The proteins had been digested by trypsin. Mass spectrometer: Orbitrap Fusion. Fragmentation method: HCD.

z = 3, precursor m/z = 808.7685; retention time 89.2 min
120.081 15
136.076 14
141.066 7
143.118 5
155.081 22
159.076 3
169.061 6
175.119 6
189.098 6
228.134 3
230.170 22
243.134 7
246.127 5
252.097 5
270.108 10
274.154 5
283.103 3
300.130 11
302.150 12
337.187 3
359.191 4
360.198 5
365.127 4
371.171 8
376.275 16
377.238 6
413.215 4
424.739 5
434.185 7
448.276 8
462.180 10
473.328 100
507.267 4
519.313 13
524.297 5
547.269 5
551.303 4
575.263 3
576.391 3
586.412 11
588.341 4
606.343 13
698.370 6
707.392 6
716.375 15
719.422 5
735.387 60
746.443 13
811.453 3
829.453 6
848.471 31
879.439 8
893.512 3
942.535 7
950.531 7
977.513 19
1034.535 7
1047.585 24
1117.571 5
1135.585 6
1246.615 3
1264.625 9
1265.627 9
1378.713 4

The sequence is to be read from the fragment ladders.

For precursor m/z 808.7685 and charge 3+: neutral mass 2423.284 Da.

y ions read from the C-terminal end; the starting point is water plus a proton (19.018):
y1 376.275: +357.257 = K(+229.16)
y2 473.328: +97.053 = P
y3 586.412: +113.084 = L/I
y4 746.443: +160.031 = C(+57.02)
y5 893.512: +147.069 = F
y6 950.531: +57.019 = G
y7 1047.585: +97.054 = P
Whole peptide (MH+) minus the last y ion: 1376.71 = a gap that this step does not resolve

Series: b; read from: N-terminus; start: a proton (1.007):
b1 377.238: +376.231 = F with the terminal +229.16
b2 448.276: +71.038 = A
b3 519.313: +71.037 = A
b4 606.343: +87.030 = S
b5 735.387: +129.044 = E
b6 848.471: +113.084 = L/I
b7 977.513: +129.042 = E
b8 1034.535: +57.022 = G
b9 1135.585: +101.050 = T
b10 1264.625: +129.040 = E

Across the two ladders, b 1264.625 to the complement of y 1047.585: 113.09 = L/I

Spectrum assigned to [TMT6plex]-FAASELEGTELPGFC[Carbamidomethyl]LPK[TMT6plex] (calc. 2423.281 Da). Note that the steps do not separate L from I.

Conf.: firm
Interpreted peaks:
376.275	y1
473.328	y2
586.412	y3
746.443	y4
893.512	y5
950.531	y6
1047.585	y7
524.297	y7++
377.238	b1
448.276	b2
519.313	b3
606.343	b4
735.387	b5
848.471	b6
977.513	b7
1034.535	b8
1135.585	b9
1264.625	b10
1117.571	b9-H2O
1246.615	b10-H2O
707.392	a5
141.066	internal AS-H2O
155.081	internal PG
159.076	internal AS
243.134	internal EL
302.150	internal PGF
365.127	internal GFC[Carbamidomethyl]
462.180	internal PGFC[Carbamidomethyl]
575.263	internal PGFC[Carbamidomethyl]L
120.081	immonium F
230.170	whole tag
1265.627	b10 isotope